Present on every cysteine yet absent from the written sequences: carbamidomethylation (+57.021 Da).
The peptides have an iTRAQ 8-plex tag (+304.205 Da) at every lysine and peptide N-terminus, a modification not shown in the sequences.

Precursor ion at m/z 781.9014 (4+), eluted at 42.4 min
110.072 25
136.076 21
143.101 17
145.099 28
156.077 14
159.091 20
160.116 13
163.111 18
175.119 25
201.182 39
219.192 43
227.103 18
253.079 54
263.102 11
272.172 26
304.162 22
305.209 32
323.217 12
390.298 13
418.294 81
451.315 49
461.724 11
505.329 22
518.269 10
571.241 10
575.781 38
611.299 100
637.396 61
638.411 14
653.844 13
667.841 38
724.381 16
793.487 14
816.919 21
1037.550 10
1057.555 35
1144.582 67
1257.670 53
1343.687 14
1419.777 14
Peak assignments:
110.07: immonium H
159.09: immonium W
305.21: cleaved tag
451.32: y1
461.72: b5(2+)
518.27: b6(2+)
575.78: b7(2+)
611.30: b8(2+)
637.40: y2
667.84: b9(2+)
724.38: b10(2+)
793.49: y4
816.92: b12(2+)
1037.55: y6
Suggested sequence: HDHNNIDAILNAPETQDEGVWK
Chance of being right: 99%
Other candidates: none close
PTMs: only the fixed ones
Molecular formula: C122[13C]14H210N38[15N]2O44
Monoisotopic mass: 3123.5835 Da
Precursor neutral mass: 3123.576 Da
Order not fixed by the main ion series: H1-N5, N11-A12, P13-Q16, D17-E18, G19-V20

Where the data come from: The specimen is from Penaeus vannamei. The sample: material: hepatopancreas; treatment: white spot syndrome virus infection; time: 12 h post infection. Digestion: trypsin. Instrument of acquisition: Q Exactive HF.